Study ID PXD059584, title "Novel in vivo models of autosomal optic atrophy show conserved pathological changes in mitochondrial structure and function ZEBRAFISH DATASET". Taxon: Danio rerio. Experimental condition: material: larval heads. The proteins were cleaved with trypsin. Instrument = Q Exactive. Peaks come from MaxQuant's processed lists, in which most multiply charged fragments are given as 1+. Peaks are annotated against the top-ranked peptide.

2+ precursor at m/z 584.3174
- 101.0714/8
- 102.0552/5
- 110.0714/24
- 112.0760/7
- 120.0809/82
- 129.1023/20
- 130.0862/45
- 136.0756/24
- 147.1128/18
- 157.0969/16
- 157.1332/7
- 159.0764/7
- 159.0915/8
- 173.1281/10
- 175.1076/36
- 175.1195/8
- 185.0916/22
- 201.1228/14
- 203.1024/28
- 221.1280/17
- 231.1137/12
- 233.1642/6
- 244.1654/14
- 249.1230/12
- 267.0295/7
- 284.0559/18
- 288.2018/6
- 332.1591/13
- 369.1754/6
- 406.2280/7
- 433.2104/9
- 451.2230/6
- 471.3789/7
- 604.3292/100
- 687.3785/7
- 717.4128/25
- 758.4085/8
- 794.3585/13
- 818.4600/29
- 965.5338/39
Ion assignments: 147.11 [y1] | 406.23 [y4] | 604.33 [y6] | 717.41 [y7] | 818.46 [y8] | 965.53 [y9] | 203.10 [b2] | 451.22 [b4] | 129.10 [y1-H2O] | 130.09 [y1-NH3] | 201.12 [y2-NH3] | 185.09 [b2-H2O] | 332.16 [b3-H2O] | 433.21 [b4-H2O] | 175.11 [a2] | 221.13 [TF-CO internal] | 231.11 [TF-H2O internal] | 249.12 [TF internal] | 120.08 [imm(F)]
Candidate: TTFTLPTSTAK
ID confidence: 99%
Formula: C52H86N12O18; Backbone bonds with an ion: 6 of 10; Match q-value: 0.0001; Source protein: DNA topoisomerase 2 (top2b, Q1LUT2); Location: 1427-1437; Taxon: Danio rerio; Precursor neutral mass: 1166.620 Da; Order not shown by the fragments: P6-T7, S8-A10